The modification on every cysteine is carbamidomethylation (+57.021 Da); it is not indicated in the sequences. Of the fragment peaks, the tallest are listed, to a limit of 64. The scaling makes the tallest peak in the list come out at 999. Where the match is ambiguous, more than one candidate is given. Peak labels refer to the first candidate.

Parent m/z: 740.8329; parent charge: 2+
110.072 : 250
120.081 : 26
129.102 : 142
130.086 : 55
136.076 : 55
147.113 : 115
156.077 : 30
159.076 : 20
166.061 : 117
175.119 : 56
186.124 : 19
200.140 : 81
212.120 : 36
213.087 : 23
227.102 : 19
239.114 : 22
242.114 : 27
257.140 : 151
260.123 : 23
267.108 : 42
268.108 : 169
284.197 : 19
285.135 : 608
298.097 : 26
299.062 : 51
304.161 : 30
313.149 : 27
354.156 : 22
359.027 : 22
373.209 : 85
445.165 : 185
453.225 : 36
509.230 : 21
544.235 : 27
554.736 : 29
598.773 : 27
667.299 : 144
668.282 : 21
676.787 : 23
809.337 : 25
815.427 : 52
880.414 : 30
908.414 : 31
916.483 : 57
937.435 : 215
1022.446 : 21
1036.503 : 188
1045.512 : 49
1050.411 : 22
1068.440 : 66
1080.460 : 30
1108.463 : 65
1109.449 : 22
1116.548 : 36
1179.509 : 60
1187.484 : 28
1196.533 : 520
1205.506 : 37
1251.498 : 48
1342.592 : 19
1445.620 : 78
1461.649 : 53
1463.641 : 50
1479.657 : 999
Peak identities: none made
Top hit: no reliable match
Observed mass: 1479.651 Da

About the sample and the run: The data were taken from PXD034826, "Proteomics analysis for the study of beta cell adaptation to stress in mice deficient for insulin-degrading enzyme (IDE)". Sample organism: Mus musculus. Experimental condition: strain: NOD; material: pancreatic islets. Proteins were digested with trypsin. Instrument | timsTOF. Charge deconvolution was applied to those fragments whose charge was readable.